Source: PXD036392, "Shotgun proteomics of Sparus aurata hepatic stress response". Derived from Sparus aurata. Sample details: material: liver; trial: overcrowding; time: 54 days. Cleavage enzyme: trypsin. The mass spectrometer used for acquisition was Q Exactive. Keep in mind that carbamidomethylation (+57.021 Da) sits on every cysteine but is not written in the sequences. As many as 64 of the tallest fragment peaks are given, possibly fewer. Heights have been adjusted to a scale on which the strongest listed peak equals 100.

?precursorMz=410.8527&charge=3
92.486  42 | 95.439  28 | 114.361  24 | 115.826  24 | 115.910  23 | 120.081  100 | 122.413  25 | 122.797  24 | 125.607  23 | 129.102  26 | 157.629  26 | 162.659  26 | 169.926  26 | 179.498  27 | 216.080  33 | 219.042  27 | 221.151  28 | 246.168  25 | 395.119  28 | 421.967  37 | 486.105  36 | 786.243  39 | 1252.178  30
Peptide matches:
1) KMYGCNICGK | 0.60
2) other | 0.40
Observed mass: 1229.536 Da
Peak annotations: 129.102 y1-18